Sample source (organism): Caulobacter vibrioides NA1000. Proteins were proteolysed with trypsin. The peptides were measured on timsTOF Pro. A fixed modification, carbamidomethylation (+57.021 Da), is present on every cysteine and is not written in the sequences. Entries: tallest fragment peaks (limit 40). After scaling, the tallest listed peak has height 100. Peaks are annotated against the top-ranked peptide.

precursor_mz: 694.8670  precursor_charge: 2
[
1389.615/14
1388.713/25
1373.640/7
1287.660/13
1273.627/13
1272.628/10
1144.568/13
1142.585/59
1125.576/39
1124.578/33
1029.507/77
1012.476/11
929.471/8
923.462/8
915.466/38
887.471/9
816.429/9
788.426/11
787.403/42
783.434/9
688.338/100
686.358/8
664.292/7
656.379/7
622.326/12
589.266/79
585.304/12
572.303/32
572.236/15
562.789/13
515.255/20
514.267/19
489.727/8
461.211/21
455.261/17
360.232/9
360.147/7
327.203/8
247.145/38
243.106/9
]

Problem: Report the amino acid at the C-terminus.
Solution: Arginine, R.

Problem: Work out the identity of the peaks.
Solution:
mz,ion
461.211,y4
589.266,y5 +Q
688.338,y6 +V
787.403,y7 +V
915.466,y9 +GA
1029.507,y10 +N
515.255,y10^2
1142.585,y11 +L
247.145,b2 +FV
360.232,b3 +L
572.236,y5-17
1012.476,y10-17
1124.578,y11-18
1125.576,y11-17
562.789,y11-18^2
514.267,b5-17
585.304,b6-17
783.434,b8-17
686.358,p-17^2
327.203,internal VLN

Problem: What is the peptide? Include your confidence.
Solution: FVLNGAVVQNGDR [secure, 99%]

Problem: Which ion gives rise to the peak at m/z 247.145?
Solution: Peak at m/z 247.145, assigned b2: the first 2 residues (FV), charge 1+.

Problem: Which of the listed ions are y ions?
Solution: y4, y5, y6, y7, y9, y10 and y11.

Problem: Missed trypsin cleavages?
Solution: Count: 0.

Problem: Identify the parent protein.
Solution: Probable flagellum biosynthesis repressor protein FlbT (flbT, B8H5S2), residues 13 to 25.